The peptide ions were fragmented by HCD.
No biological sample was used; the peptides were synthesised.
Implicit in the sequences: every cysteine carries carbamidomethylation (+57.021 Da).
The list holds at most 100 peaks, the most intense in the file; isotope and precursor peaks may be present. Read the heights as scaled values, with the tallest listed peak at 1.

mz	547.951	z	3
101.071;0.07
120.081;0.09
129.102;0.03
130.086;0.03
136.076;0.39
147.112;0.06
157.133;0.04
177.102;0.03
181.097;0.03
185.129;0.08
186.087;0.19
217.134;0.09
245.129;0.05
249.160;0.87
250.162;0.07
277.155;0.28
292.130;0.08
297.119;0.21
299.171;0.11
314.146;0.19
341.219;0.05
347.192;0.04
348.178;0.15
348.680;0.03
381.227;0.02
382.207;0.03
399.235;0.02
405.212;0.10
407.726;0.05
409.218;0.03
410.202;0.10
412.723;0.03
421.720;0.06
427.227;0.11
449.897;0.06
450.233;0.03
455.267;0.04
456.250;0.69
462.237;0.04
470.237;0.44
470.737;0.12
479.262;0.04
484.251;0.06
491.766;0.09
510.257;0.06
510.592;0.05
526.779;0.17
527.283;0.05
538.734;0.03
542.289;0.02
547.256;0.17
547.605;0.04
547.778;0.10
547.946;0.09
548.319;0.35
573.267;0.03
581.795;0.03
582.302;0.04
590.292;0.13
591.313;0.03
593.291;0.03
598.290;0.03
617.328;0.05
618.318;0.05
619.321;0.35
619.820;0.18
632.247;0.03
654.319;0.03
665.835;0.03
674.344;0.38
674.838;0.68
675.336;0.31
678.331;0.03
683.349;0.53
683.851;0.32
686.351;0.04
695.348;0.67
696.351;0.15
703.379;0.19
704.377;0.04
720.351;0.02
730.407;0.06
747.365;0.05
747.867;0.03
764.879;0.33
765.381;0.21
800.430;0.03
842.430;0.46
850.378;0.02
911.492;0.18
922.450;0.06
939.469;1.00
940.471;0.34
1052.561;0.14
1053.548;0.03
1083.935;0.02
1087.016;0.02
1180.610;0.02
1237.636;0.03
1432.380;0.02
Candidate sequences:
- LYQGQLPFPNHAEK, probability 99%
Explained intensity: 74%
Neutral mass: 1640.831 Da
Order not fixed by the main ion series: A12-E13
Assigned peaks:
101.071,imm(Q)
120.081,imm(F)
129.102,y1-H2O
130.086,y1-NH3
136.076,imm(Y)
147.112,y1
186.087,int(QG)
217.134,int(PF-CO)
245.129,int(PF)
249.160,a2
250.162,a2 isotope
277.155,b2
292.130,int(YQ)
299.171,int(GQL)
314.146,int(QGQ)
347.192,y3
348.178,y6(2+)
348.680,y6(2+) isotope
405.212,b3
427.227,int(QGQL)
455.267,int(LPFP)
462.237,b4
470.237,y8(2+)
470.737,y8(2+) isotope
484.251,y4
510.257,y13(3+)
510.592,y13(3+) isotope
526.779,y9(2+)
527.283,y9(2+) isotope
547.946,precursor(3+)
573.267,b5-NH3
582.302,y10-NH3(2+)
590.292,b5
598.290,y5
619.321,y11(2+)
619.820,y11(2+) isotope
674.344,y12-H2O(2+)
674.838,b12-H2O(2+)
675.336,b12-H2O(2+) isotope
683.349,y12(2+)
683.851,y12(2+) isotope
686.351,b6-NH3
695.348,y6
696.351,y6 isotope
703.379,b6
704.377,b6 isotope
764.879,y13(2+)
765.381,y13(2+) isotope
800.430,b7
922.450,y8-NH3
939.469,y8
940.471,y8 isotope
1052.561,y9
1180.610,y10
1237.636,y11